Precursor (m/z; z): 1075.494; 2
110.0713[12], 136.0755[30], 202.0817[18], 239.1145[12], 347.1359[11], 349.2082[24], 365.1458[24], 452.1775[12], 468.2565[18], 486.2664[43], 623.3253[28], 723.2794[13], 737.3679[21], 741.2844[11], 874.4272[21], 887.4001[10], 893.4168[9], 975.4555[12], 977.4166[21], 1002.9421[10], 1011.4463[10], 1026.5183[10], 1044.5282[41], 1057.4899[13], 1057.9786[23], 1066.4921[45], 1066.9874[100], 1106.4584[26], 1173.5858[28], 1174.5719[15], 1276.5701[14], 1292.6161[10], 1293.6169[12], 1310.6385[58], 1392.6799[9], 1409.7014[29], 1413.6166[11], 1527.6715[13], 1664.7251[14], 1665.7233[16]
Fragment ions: 349.2082 -> y3, 486.2664 -> y4, 623.3253 -> y5, 737.3679 -> y6, 874.4272 -> y7, 1044.5282 -> y9, 1173.5858 -> y10, 1310.6385 -> y11, 1409.7014 -> y12, 893.4168 -> y16 2+, 202.0817 -> b2, 365.1458 -> b3, 452.1775 -> b4, 741.2844 -> b7, 977.4166 -> b9, 1106.4584 -> b10, 1276.5701 -> b12, 1413.6166 -> b13, 1527.6715 -> b14, 1664.7251 -> b15, 468.2565 -> y4-H2O, 1026.5183 -> y9-H2O, 1292.6161 -> y11-H2O, 1293.6169 -> y11-NH3, 1392.6799 -> y12-NH3, 347.1359 -> b3-H2O, 723.2794 -> b7-H2O, 1066.4921 -> precursor-H2O 2+, 1066.9874 -> precursor-NH3 2+, 239.1145 -> int. HT, 110.0713 -> immonium H, 136.0755 -> immonium Y, 1665.7233 -> b15 isotope
Match: NSYSCSVVHEGLHNHHTTK
Estimated confidence: 98%
Lower-ranked matches: none found
Elemental formula: C90H136N30O30S | Calculated monoisotopic mass: 2148.9759 Da | Share of listed intensity explained: 89% | Bonds covered: 12 of 18 | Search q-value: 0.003 | Precursor neutral mass: 2148.973 Da | Order not fixed by the main ion series: N1-S2, C5-V7, G11-L12, T17-K19

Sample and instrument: The specimen is from Homo sapiens. Nuclear extracts by sequential fractionation, anti-Flag immunoprecipitation with Protein A/G beads, acid elution, trypsin digestion; label-free DDA LC-MS/MS on Q Exactive HF Orbitrap. The sample: material: nuclear extract; genotype: doxycycline-inducible 3xFlag-VCX3A; extract: anti-Flag immunoprecipitate. The protease used was trypsin. Acquisition details: instrument Q Exactive HF, fragmentation HCD.